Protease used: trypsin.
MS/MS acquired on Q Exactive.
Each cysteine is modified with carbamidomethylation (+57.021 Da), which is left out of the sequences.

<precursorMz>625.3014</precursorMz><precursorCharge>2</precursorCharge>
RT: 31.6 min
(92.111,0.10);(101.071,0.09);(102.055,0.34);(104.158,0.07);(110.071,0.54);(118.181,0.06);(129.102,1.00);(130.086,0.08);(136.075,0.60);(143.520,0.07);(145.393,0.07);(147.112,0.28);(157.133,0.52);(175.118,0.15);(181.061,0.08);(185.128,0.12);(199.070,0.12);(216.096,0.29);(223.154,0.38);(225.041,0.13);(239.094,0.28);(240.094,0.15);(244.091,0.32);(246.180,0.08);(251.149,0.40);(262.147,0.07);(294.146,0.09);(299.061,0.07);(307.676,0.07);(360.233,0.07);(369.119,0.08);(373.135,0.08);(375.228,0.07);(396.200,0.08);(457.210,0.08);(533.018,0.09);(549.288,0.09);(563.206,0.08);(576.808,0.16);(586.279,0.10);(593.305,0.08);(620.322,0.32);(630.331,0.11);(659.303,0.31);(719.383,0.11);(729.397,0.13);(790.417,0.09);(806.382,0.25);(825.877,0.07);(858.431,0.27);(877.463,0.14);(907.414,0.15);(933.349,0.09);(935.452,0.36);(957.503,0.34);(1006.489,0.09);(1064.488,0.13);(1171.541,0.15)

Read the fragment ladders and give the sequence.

From precursor m/z 625.3014 and charge 2+, the neutral mass comes to 1248.588 Da.

The y ions, taken from the C-terminus, build up from water plus a proton (19.018):
y1 147.112: +128.094 = K
y2 246.180: +99.068 = V
y3 375.228: +129.048 = E
y5 549.288: +174.060 = a gap consistent with S + S
y6 620.322: +71.034 = A
y7 719.383: +99.061 = V
y8 790.417: +71.034 = A
y9 877.463: +87.046 = S
y10 1006.489: +129.026 = E
Interval from the last y ion to the full peptide (MH+): 243.11 = a gap that could be D + K, or G + W

The b-ion series, read from the N-terminus, with a start of 1.007 (one proton):
b2 244.091: +243.084 = a gap that could be D + Q, or E + N, or G + W
b3 373.135: +129.044 = E

Reading, N- to C-terminus: (243.084 Da)ESAVA(174.060 Da)EVK (unresolved stretches are given as masses).

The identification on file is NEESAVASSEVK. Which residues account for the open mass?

NE accounts for the 243.084 gap (calc. 243.086).
SS accounts for the 174.060 gap (calc. 174.064).
The whole peptide comes to 1248.583 Da, against 1248.588 measured.

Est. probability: 99%
Peak assignments:
imm E: 102.055
y1-H2O: 129.102
y1-NH3: 130.086
y1: 147.112
a2: 216.096
b2: 244.091
y2: 246.180
b3: 373.135
y3: 375.228
y5: 549.288
y6: 620.322
y7: 719.383
y8: 790.417
y9: 877.463
y10: 1006.489